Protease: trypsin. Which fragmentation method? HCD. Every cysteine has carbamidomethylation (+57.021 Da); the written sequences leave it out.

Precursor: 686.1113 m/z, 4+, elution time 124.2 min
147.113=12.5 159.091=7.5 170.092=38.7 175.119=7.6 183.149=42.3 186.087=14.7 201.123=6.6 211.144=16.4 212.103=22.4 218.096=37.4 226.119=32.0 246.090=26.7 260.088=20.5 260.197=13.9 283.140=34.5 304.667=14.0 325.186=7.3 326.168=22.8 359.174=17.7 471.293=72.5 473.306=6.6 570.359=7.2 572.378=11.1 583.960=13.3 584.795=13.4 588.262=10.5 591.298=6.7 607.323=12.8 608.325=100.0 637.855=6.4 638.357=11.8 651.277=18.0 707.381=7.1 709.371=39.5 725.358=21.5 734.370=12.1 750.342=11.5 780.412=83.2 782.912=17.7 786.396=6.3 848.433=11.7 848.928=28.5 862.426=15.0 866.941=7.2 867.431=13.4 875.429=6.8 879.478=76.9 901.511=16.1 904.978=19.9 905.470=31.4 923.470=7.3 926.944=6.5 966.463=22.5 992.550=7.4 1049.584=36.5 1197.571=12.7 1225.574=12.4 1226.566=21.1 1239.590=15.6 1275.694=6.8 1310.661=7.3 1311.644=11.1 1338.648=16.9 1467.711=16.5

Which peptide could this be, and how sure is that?
PLDFDVVHSWLGTPQGIVATPHAQR - 99%

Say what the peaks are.
159.091: imm(W), 175.119: y1+, 183.149: a2+, 186.087: int QG, 211.144: b2+, 226.119: int PQ, 283.140: int PQG, 304.667: y5++, 326.168: b3+, 588.262: b5+, 591.298: y5-NH3+, 608.325: y5+, 637.855: y12++, 709.371: y6+, 725.358: b13-H2O++, 734.370: b13++, 780.412: y7+, 786.396: b7+, 875.429: b16++, 879.478: y8+, 923.470: b8+, 992.550: y9+, 1049.584: y10+, 1467.711: b13+

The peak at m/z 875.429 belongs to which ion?
Assignment for m/z 875.429: b16++, i.e. the first 16 residues (PLDFDVVHSWLGTPQG), charge 2+.

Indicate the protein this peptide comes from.
GTP cyclohydrolase FolE2 (folE2, Q6MKE9, Bdellovibrio bacteriovorus), residues 179 to 203.

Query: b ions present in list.
b2, b3, b5, b7, b8, b13 and b16.

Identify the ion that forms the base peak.
The signal at m/z 608.325 is annotated y5+: the last 5 residues (PHAQR), charge 1+.